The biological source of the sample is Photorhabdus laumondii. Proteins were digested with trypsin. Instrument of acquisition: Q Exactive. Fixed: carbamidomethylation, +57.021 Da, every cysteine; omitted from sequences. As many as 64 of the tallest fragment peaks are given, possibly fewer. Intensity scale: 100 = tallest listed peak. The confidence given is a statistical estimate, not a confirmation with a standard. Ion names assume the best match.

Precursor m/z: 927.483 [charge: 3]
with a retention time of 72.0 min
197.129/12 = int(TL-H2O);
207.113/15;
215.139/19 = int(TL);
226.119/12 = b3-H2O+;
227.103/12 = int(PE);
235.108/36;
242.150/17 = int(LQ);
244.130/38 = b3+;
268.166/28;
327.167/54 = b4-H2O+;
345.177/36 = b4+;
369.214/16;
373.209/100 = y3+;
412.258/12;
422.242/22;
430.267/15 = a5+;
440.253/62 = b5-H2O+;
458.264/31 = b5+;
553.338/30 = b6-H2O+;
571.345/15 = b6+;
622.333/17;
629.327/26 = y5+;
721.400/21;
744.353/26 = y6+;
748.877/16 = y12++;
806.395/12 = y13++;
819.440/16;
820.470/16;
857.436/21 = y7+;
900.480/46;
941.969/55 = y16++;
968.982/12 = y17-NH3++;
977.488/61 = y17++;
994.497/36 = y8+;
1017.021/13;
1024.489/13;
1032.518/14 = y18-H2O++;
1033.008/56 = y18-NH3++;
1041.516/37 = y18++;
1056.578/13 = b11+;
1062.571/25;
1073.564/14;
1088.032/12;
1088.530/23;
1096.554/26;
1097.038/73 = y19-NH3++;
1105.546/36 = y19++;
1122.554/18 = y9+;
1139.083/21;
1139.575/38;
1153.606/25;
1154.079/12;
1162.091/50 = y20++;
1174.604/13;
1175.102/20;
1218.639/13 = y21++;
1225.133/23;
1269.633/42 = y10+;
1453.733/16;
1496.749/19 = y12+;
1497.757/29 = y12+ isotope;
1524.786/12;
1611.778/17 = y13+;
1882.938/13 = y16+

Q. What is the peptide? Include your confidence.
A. {"TAATLLQQAGTLDNLFQHLDQQPEK": "99%"}

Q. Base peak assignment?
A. m/z 373.209 is assigned as y3+, that is, the last 3 residues (PEK), charge 1+.